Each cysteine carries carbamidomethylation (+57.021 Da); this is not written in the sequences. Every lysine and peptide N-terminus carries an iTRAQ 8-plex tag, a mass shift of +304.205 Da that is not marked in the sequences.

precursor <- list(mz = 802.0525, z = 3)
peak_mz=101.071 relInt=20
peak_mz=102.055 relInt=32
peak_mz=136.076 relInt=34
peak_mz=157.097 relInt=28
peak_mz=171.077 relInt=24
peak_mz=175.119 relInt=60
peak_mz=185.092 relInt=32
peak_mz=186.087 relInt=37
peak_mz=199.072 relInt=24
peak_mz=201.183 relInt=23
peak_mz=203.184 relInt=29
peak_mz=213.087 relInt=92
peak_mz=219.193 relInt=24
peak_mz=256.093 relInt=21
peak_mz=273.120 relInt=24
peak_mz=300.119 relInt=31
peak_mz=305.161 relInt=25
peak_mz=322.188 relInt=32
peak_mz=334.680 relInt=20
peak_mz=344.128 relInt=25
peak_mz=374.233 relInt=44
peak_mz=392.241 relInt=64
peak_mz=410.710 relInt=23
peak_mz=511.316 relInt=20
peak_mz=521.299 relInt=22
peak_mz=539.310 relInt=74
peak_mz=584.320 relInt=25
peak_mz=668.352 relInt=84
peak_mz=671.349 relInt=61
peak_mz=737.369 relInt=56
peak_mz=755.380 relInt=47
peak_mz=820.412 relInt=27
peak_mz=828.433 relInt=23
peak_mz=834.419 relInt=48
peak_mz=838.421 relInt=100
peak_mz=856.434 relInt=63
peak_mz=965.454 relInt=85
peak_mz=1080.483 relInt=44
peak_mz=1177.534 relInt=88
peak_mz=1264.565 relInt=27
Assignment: SFESTVGQSPDMYSYVFR - 99%
Molecular formula: C101[13C]7H158N25[15N]O34S | Precursor mass error: -0.1 ppm | Backbone bonds with an ion: 14 of 17 | From protein: Cation-dependent mannose-6-phosphate receptor (M6PR, A0A8C2NCL2) | Position in protein: 61-78 | Measured neutral mass: 2403.136 Da
Peak annotations: 175.119 -> y(1), 322.188 -> y(2), 584.320 -> y(4), 671.349 -> y(5), 834.419 -> y(6), 965.454 -> y(7), 1080.483 -> y(8), 1177.534 -> y(9), 1264.565 -> y(10), 392.241 -> b(1), 539.310 -> b(2), 668.352 -> b(3), 755.380 -> b(4), 856.434 -> b(5), 305.161 -> y(2)-NH3, 521.299 -> b(2)-H2O, 737.369 -> b(4)-H2O, 838.421 -> b(5)-H2O, 511.316 -> a(2), 157.097 -> int VG, 185.092 -> int SP, 186.087 -> int GQ, 213.087 -> int PD, 273.120 -> int GQS, 300.119 -> int SPD, 344.128 -> int PDM, 101.071 -> Imm-Q, 102.055 -> Imm-E, 136.076 -> Imm-Y

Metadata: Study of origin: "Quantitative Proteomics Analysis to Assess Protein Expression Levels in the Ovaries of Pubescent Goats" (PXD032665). The sample material stems from Capra hircus. The sample: strain: Anhui white goat; material: ovary; itraq mix: prepubertal and pubertal ovaries. Enzymatic digestion was performed using trypsin. MS/MS acquired on Q Exactive HF.